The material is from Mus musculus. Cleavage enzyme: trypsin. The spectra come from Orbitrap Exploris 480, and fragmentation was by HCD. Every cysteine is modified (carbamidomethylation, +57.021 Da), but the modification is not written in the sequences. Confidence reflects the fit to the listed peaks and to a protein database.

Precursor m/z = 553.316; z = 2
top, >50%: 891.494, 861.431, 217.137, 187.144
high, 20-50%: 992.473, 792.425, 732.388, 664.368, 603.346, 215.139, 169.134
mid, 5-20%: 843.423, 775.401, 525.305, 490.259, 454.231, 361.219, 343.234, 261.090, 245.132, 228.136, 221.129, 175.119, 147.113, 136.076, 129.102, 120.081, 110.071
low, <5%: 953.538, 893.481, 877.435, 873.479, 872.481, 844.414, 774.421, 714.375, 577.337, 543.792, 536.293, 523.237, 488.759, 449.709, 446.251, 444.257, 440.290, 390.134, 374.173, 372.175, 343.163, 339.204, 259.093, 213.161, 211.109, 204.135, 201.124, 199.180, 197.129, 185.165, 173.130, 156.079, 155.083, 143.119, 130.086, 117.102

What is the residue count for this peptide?
10 residues.

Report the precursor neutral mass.
Computed: 1104.617 Da. Method: (m/z − 1.00728) × 2.

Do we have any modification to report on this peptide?
Modifications to report: none.

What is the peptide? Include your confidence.
TIVQSSFPVK
Confidence: 0.99
Alternatives: -

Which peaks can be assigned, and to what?
- 147.113: y1
- 343.234: y3
- 577.337: y5
- 664.368: y6
- 792.425: y7
- 891.494: y8
- 446.251: y8(2+)
- 215.139: b2
- 129.102: y1-H2O
- 130.086: y1-NH3
- 774.421: y7-H2O
- 775.401: y7-NH3
- 873.479: y8-H2O
- 197.129: b2-H2O
- 843.423: b8-NH3
- 187.144: a2
- 120.081: immonium F

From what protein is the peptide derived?
Integrator complex subunit 8 (Ints8, Q80V86), residues 153 to 162.

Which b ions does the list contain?
b2.

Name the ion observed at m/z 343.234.
Assignment for m/z 343.234: y3, i.e. the last 3 residues (PVK), charge 1+.